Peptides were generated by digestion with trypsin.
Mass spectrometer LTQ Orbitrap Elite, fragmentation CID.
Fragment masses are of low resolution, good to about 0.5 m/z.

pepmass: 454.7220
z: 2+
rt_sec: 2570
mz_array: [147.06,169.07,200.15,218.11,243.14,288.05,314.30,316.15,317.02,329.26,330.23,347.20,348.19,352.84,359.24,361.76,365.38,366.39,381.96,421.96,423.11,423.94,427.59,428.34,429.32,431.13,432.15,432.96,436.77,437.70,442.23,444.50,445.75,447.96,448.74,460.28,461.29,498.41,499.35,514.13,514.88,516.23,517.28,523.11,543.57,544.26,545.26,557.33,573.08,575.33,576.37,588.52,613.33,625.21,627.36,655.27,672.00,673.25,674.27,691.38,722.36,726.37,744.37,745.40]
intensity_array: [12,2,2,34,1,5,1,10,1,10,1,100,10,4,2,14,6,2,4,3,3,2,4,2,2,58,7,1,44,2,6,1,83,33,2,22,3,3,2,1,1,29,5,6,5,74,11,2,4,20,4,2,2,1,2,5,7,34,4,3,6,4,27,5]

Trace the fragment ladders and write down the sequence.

The precursor is at m/z 454.7220, its charge is 2+, and its neutral mass is 907.429 Da.

Here is the y series, read from the C-terminus and starting from water plus a proton (19.018):
y1 147.06: +128.04 = K/Q
y2 218.11: +71.05 = A
y3 347.20: +129.09 = E
y4 460.28: +113.08 = L/I
y5 575.33: +115.05 = D
y6 722.36: +147.03 = F
How far from the last y ion to MH+? 186.08 = possibly W, or A + D, or E + G, or S + V

Sequence with mass gaps: <gap 186.08>FDLEA(K/Q). Any L could be I.

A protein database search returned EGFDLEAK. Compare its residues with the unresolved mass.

- EG: calculated 186.064, observed 186.08
The peptide's calculated mass is 907.429 Da.

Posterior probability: 99%
Ions assigned:
147.06 y1
218.11 y2
347.20 y3
460.28 y4
575.33 y5
722.36 y6
361.76 y6(2+)
691.38 b6
200.15 y2-18
329.26 y3-18
442.23 y4-18
316.15 b3-18
431.13 b4-18
544.26 b5-18
673.25 b6-18
744.37 b7-18
445.75 precursor-18(2+)
432.15 b4-18+i
461.29 y4+i
545.26 b5-18+i
576.37 y5+i
674.27 b6-18+i
745.40 b7-18+i